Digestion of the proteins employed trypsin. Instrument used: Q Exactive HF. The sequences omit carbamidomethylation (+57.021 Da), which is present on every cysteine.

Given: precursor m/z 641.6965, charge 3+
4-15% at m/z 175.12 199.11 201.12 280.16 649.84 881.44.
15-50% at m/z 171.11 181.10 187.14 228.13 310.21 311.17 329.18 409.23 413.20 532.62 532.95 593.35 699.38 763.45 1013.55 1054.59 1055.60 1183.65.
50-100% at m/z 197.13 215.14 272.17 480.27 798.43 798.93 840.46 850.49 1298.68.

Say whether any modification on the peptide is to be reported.
None.

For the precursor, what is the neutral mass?
First m/z − 1.00728, then × 3: 1922.068 Da.

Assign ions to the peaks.
ion	m/z
y1 +R	175.12
y2 +P	272.17
y3 +H	409.23
y4 +A	480.27
y5 +I	593.35
y7 +GL	763.45
y8 +S	850.49
y9 +Y	1013.55
y11 +GL	1183.65
y12 +D	1298.68
y12 2+	649.84
y13 2+ +V	699.38
y15 2+ +PT	798.43
y15 3+	532.62
b2 +LT	215.14
b2-H2O	197.13
b3-H2O	310.21
a2	187.14
GL internal	171.11
PT-H2O internal	181.10
PT internal	199.11
TV internal	201.12
PTVD internal	413.20
y15 3+ 13C	532.95
y15 2+ 13C	798.93

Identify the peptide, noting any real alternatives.
LTIPTVDGLYSGLIAHPR (0.99)